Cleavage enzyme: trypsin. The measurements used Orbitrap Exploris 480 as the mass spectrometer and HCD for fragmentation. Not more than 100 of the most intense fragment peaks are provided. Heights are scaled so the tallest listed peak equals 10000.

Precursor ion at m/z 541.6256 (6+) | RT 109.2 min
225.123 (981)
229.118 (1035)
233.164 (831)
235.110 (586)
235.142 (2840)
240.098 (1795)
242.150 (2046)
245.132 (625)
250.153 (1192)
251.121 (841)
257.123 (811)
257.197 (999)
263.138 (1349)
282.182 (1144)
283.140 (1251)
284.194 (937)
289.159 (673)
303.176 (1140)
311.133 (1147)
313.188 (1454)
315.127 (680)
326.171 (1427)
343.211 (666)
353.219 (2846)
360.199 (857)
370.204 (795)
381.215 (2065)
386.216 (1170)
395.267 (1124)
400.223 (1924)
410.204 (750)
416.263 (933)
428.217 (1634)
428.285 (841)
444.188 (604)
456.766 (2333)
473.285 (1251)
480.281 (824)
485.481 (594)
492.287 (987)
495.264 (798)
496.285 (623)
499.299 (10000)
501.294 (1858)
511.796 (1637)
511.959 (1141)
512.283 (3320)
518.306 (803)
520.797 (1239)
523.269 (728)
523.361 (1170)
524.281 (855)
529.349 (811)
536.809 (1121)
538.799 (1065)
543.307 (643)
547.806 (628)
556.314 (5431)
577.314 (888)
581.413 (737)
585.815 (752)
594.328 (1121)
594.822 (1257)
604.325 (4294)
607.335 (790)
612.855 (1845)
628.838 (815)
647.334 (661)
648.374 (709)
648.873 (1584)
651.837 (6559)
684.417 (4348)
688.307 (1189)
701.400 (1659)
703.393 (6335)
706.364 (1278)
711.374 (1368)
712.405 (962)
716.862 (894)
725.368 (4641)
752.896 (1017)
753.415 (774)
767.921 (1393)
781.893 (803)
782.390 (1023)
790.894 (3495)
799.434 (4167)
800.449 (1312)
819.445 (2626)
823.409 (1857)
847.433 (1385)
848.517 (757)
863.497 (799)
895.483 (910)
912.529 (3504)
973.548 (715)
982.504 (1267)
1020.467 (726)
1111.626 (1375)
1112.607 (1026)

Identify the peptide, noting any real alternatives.
KKKPVEFGSADDFMLQQAIAQLDGKPVQR, 0.99

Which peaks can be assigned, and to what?
229.118 internal-VE, 233.164 b4-NH3^2, 242.150 internal-LQ, 245.132 internal-ML, 250.153 y4^2, 257.123 internal-QQ, 257.197 b2, 303.176 y2, 313.188 internal-QAI, 326.171 internal-PVE, 400.223 y7^2, 428.217 internal-AQLD, 456.766 y8^2, 492.287 b9-H2O^2, 499.299 y4, 501.294 b9^2, 511.796 y9-H2O^2, 512.283 y9-NH3^2, 520.797 y9^2, 536.809 b10^2, 547.806 y10-NH3^2, 556.314 y10^2, 581.413 b5, 585.815 b11-NH3^2, 594.328 b11^2, 612.855 y11^2, 648.374 y12^2, 651.837 b12^2, 684.417 y6, 703.393 y13-H2O^2, 712.405 y13^2, 716.862 b13-NH3^2, 725.368 b13^2, 767.921 y14-NH3^2, 781.893 b14-H2O^2, 782.390 b14-NH3^2, 790.894 b14^2, 799.434 y7, 847.433 b15^2, 912.529 y8, 1111.626 y10